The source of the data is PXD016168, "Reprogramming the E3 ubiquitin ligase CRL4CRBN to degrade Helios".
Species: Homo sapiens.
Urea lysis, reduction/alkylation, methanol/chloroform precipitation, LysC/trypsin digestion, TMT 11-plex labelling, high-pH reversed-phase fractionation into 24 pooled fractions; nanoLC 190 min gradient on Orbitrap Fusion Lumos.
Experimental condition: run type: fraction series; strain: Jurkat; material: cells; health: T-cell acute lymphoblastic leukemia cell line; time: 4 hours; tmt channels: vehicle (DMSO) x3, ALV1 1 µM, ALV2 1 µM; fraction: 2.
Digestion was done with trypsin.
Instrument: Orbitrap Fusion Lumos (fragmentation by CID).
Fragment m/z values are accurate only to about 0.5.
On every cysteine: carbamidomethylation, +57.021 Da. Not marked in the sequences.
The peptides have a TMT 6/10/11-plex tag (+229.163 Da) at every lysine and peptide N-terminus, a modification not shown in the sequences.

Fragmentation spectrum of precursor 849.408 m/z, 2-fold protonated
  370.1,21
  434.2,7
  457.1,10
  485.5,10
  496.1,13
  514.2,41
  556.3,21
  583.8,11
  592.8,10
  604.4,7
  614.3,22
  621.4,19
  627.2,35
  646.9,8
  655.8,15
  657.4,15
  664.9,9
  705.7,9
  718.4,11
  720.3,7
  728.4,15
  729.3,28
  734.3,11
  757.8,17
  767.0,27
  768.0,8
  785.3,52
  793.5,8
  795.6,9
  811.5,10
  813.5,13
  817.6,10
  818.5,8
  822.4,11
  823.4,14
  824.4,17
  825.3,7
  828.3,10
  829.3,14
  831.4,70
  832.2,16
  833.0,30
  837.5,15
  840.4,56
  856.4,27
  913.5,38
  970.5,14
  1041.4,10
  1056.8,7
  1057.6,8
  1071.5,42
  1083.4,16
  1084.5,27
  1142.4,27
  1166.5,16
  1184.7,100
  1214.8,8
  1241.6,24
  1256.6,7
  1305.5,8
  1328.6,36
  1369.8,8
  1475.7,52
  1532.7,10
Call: YYTQAGGTLGSFGM(ox), 0.99
Elemental formula: C73[13C]4H113N16[15N]O24S
Theoretical neutral mass: 1696.7970 Da
Share of listed intensity explained: 57%
Cleavages seen: 12 of 13
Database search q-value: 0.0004
Stretches of unproven order: Q4-A5
Peak assignments:
370.1,y3 +FGM(ox)
457.1,y4 +S
514.2,y5 +G
627.2,y6 +L
728.4,y7 +T
785.3,y8 +G
1041.4,y11 +QAG
1142.4,y12 +T
1305.5,y13 +Y
556.3,b2 +YY
657.4,b3 +T
856.4,b5 +QA
970.5,b7 +GG
1071.5,b8 +T
1184.7,b9 +L
1241.6,b10 +G
1328.6,b11 +S
1475.7,b12 +F
1532.7,b13 +G
496.1,y5-18
824.4,y9-18
1166.5,b9-18
828.3,a5
913.5,b6 or y10
840.4,parent-18(2+)
825.3,y9-18 iso1